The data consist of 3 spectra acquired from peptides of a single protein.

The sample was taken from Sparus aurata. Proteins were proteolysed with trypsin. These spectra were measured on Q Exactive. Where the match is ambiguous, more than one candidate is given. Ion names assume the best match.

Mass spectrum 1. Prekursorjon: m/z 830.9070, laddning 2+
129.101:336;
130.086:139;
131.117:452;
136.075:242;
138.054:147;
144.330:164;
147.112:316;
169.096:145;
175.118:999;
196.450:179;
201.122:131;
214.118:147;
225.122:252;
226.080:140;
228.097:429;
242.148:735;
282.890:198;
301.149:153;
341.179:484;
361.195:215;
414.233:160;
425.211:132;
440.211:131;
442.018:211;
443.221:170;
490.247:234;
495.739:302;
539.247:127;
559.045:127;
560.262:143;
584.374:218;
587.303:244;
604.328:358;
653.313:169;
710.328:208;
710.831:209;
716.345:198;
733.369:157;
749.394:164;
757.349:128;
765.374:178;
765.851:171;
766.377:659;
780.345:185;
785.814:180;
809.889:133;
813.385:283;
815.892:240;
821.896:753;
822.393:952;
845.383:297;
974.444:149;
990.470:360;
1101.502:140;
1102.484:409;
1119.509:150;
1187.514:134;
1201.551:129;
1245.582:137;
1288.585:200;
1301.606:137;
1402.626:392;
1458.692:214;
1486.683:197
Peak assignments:
ion	m/z
y1	175.118
precursor-NH3++	822.393
precursor-H2O++	821.896
b2	242.148
y8-NH3	1102.484
y11-NH3	1402.626
y7	990.470
y4	604.328
y7++	495.739
y6-NH3	845.383
b2-NH3	225.122
y4-NH3	587.303
y2	361.195
a12	1458.692
y11++ iso1	710.831
y11++	710.328
y10-NH3	1288.585
y5-NH3	716.345
b12	1486.683
y12-NH3++	765.851
b4	443.221
y10++	653.313
y5	733.369
NSV internal	301.149
y8	1119.509
y8++	560.262
y8-H2O	1101.502
b4-H2O	425.211
y9-NH3	1201.551
Rank 1: LQNSVEQEESRWR - almost certain, 99%

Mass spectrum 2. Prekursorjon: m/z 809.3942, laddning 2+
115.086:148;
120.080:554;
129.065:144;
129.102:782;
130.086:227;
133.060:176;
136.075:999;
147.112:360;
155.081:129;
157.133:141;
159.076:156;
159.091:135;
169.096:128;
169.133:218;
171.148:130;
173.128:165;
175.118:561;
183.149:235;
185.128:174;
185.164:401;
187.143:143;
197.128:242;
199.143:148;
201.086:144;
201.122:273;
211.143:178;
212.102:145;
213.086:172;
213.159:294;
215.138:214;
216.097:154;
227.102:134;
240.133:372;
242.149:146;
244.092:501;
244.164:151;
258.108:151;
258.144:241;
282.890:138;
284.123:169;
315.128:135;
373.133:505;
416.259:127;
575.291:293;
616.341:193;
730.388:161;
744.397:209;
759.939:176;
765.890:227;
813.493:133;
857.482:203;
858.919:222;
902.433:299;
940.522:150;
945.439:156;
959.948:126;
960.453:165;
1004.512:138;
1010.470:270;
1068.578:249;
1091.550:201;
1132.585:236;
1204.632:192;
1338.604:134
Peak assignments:
ion	m/z
y1	175.118
b3	373.133
b2	244.092
y10-CH4SO	1068.578
y10	1132.585
y7	744.397
y8	857.482
y6	616.341
a2	216.097
y9-CH4SO	940.522
y9	1004.512
y4	416.259
Rank 1: DQEIQM(ox)LQAELGAR - highly likely, 90%

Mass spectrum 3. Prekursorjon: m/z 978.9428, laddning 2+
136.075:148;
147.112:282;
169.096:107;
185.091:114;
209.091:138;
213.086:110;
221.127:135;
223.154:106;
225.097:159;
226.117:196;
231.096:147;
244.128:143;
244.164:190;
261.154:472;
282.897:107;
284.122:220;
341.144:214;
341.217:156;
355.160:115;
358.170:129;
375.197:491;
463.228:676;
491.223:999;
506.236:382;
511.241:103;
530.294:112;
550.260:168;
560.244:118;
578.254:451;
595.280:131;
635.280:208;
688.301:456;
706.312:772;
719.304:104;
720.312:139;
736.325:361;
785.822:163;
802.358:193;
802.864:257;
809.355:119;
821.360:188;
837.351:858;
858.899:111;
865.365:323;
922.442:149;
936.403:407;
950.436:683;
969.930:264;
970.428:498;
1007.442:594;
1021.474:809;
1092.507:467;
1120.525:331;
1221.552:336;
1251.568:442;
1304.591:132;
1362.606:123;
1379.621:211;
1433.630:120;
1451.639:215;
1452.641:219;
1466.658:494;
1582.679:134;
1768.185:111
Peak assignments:
ion	m/z
b4	491.223
b7	837.351
b9	1021.474
b6	706.312
b8	950.436
a4	463.228
y9	1007.442
precursor-NH3++	970.428
y13	1466.658
y3	375.197
y2	261.154
b10	1092.507
b6-H2O	688.301
b5	578.254
y11	1251.568
y8	936.403
y4	506.236
y6	736.325
b11	1221.552
y10	1120.525
y7	865.365
y1	147.112
precursor-H2O++	969.930
y14++ iso1	802.864
b13 iso1	1452.641
b13	1451.639
y12	1379.621
y5	635.280
y14++	802.358
a5	550.260
HS internal	225.097
a8	922.442
ET internal	231.096
y2-NH3	244.128
b14	1582.679
b12-H2O	1304.591
y3-NH3	358.170
y12-NH3	1362.606
b13-H2O	1433.630
a7	809.355
b5-H2O	560.244
y15++	858.899
a2	213.086
y6-NH3	719.304
b9++	511.241
Rank 1: (pyro)-QELHSQMLAAETEMNNK - almost certain, 99%

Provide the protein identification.
Kinectin 1 (KTN1, A0A671USX8).

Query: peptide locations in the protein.
QELHSQMLAAETEMNNK (563-579), DQEIQMLQAELGAR (866-879), LQNSVEQEESRWR (1062-1074).

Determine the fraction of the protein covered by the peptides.
44 of 1271 residues, which is 3%.